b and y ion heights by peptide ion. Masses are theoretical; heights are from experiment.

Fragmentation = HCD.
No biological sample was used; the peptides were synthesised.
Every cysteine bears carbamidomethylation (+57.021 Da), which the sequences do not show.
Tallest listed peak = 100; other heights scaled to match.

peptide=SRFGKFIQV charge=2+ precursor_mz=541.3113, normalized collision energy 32
118.09 51 y1+
246.14 38 y2+
362.20 21 b6++
418.74 45 b7++
448.23 24 b4+
482.77 28 b8++
576.33 62 b5+
723.39 72 b6+
836.48 100 b7+

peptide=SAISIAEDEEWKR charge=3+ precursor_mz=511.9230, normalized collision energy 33
159.08 77 b2+
175.12 100 y1+
272.16 42 b3+
303.21 18 y2+
359.19 10 b4+
374.19 6 y5++
431.71 19 y6++
489.29 33 y3+
496.23 21 y7++
531.75 96 y8++
588.29 36 y9++
618.34 24 y4+
631.80 61 y10++
688.35 11 y11++
747.38 37 y5+
862.41 56 y6+
991.45 46 y7+
1045.47 7 b10+
1062.49 90 y8+
1175.57 5 y9+
1262.60 5 y10+

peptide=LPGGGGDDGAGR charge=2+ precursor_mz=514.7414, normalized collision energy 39
175.12 5 y1+
211.14 3 b2+
232.14 2 y2+
268.17 1 b3+
303.18 2 y3+
352.65 1 y8++
360.20 36 y4+
381.16 1 y9++
409.67 1 y10++
458.20 47 y11++
475.23 20 y5+
590.25 4 y6+
647.27 6 y7+
704.30 10 y8+
761.32 31 y9+
818.34 100 y10+
915.39 11 y11+

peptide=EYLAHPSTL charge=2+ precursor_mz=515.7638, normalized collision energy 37
132.10 79 y1+
233.15 45 y2+
293.11 20 b2+
320.18 9 y3+
406.20 5 b3+
417.23 100 y4+
477.23 3 b4+
554.29 17 y5+
614.29 5 b5+
625.33 23 y6+
711.35 1 b6+
738.41 24 y7+
901.48 3 y8+

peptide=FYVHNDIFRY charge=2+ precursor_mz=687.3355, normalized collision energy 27
182.08 1 y1+
311.14 53 b2+
338.18 5 y2+
410.21 5 b3+
482.74 100 y7++
485.25 7 y3+
532.27 67 y8++
547.27 12 b4+
596.80 14 b9++
598.33 15 y4+
613.80 23 y9++
661.31 5 b5+
713.36 15 y5+
776.34 7 b6+
827.40 52 y6+
889.42 3 b7+
964.46 52 y7+
1036.49 2 b8+
1063.53 22 y8+
1226.60 1 y9+

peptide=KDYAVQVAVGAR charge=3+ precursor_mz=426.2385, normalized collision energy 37
175.12 42 y1+
201.63 2 y4++
244.13 32 b2+
246.16 8 y2+
289.15 3 b5++
303.18 63 y3+
353.18 2 b6++
402.25 72 y4+
407.19 12 b3+
438.23 3 b8++
473.28 100 y5+
478.23 48 b4+
572.35 47 y6+
577.30 45 b5+
700.41 5 y7+
705.36 15 b6+
804.43 4 b7+

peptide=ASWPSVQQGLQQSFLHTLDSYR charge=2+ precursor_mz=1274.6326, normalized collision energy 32
175.12 11 y1+
425.21 41 y3+
540.24 26 y4+
653.33 8 y5+
754.37 41 y6+
891.43 56 y7+
1004.52 28 y8+
1054.03 7 y18++
1102.56 100 y19++
1151.58 10 y9+
1195.60 23 y20++
1238.62 32 y10+
1366.68 23 y11+
1494.73 23 y12+
1664.84 12 y14+

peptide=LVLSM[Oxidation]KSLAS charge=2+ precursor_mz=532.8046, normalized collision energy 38
106.05 19 y1+
177.09 19 y2+
213.16 100 b2+
290.17 1 y3+
326.24 4 b3+
370.19 2 y7++
377.20 1 y4+
388.22 1 b7++
413.28 2 b4+
426.73 2 y8++
476.26 15 y9++
505.30 17 y5+
560.31 1 b5+
652.33 7 y6+
688.41 2 b6+
739.37 16 y7+
775.44 5 b7+
852.45 10 y8+
888.52 1 b8+
951.52 1 y9+
959.56 1 b9+

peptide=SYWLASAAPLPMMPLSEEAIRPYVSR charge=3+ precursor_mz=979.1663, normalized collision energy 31
175.12 6 y1+
251.10 9 b2+
262.15 1 y2+
311.17 1 y5++
389.22 1 y6++
437.18 43 b3+
545.80 1 y9++
550.27 14 b4+
621.30 13 b5+
653.84 1 y11++
708.34 3 b6+
758.91 5 y13++
777.44 1 y6+
779.37 5 b7+
824.43 2 y14++
850.41 8 b8+
938.48 22 y16++
961.56 2 y8+
995.02 2 y17++
1043.54 100 y18++
1079.06 33 y19++
1090.60 1 y9+
1114.58 14 y20++
1158.10 26 y21++
1193.62 17 y22++
1250.16 5 y23++
1516.81 2 y13+

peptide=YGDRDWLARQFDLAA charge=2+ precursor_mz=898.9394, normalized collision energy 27
161.09 1 y2+
492.22 2 b4+
567.28 4 b9++
607.25 21 b5+
631.31 3 b10++
704.84 3 b11++
731.38 28 y12++
762.35 100 b12++
788.90 3 y13++
818.90 7 b13++
854.42 10 b14++
906.41 3 b7+
977.45 2 b8+
1190.63 14 y10+
1305.66 3 y11+

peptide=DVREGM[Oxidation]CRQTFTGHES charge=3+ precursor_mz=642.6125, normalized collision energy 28
106.05 14 y1+
235.09 7 y2+
371.20 2 b3+
372.15 8 y3+
429.17 3 y4+
530.22 4 y5+
611.77 5 y10++
625.27 6 b10++
698.81 4 b11++
749.33 13 b12++
777.84 100 b13++
778.34 59 y7+
846.37 59 b14++

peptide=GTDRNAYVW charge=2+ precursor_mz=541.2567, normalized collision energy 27
159.08 1 b2+
205.10 68 y1+
304.17 19 y2+
308.15 1 b6++
389.68 5 b7++
430.20 3 b4+
467.23 1 y3+
544.25 1 b5+
615.28 11 b6+
778.35 65 b7+
877.42 100 b8+
923.44 1 y7+